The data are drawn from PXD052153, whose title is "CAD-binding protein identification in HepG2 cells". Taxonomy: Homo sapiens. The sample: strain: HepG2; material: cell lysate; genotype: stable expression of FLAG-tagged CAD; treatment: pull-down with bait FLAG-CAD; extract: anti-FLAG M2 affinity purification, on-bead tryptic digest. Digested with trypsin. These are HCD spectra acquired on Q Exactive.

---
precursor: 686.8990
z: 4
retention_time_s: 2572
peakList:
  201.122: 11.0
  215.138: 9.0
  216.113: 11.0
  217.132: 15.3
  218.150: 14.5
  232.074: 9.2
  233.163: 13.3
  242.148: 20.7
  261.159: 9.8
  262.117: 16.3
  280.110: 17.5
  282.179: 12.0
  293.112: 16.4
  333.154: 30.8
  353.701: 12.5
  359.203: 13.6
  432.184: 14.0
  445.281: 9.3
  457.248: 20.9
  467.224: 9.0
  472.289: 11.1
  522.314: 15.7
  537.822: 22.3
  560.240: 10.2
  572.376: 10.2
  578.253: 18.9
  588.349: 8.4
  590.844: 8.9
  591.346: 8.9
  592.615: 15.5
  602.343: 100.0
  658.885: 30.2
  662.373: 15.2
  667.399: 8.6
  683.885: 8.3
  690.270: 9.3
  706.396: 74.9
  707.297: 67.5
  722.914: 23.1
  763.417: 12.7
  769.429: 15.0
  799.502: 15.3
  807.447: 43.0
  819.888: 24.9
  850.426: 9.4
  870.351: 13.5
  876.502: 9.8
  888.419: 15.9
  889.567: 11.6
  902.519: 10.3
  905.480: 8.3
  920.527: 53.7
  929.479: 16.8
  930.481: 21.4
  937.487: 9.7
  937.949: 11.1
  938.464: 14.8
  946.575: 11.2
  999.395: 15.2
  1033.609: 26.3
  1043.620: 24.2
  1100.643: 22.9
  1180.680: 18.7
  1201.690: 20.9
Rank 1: IK(+57.02)AIVHAVGQELQVTGPFNLQLIAK (0.25); IKAIVH(+57.02)AVGQELQVTGPFNLQLIAK (0.20); (+57.02)-IKAIVHAVGQELQVTGPFNLQLIAK (0.15)
The doubt is over which residue is modified.
Observed mass: 2743.567 Da
Marked peaks (first sequence):
602.34 → b11++
706.40 → y13-NH3++
658.89 → b12++
1043.62 → y9
722.91 → b13++
1100.64 → y10
537.82 → b10++
1201.69 → y11
522.31 → y9++
799.50 → y7
218.15 → y2
233.16 → b4-H2O++
282.18 → b2-NH3
946.58 → b9
201.12 → y2-NH3
572.38 → y5
445.28 → b8++